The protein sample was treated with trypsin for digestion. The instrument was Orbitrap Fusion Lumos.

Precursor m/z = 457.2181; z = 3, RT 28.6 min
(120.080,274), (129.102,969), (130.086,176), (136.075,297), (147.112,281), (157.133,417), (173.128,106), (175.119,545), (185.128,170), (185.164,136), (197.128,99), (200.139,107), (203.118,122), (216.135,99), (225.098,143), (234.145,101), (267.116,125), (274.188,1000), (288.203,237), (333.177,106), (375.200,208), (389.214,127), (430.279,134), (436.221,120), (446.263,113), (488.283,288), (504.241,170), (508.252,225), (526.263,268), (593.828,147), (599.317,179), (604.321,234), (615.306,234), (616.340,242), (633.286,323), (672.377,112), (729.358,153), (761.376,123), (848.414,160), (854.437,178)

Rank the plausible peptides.
M[+15.9949]FNLSKEDDVR 99%

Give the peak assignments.
y(2) 274.188
y(1) 175.119
y(5) 633.286
F immonium 120.080
int FNL 375.200
y(4) 504.241
y(7) 848.414
y(3) 389.214
a(2) 267.116
y(6) 761.376

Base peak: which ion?
m/z 274.188 = y(2); the last 2 residues (VR), charge 1+.

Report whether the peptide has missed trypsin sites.
1, after K6.

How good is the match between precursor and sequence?
Error -1.4 ppm vs. calculated m/z 457.2187.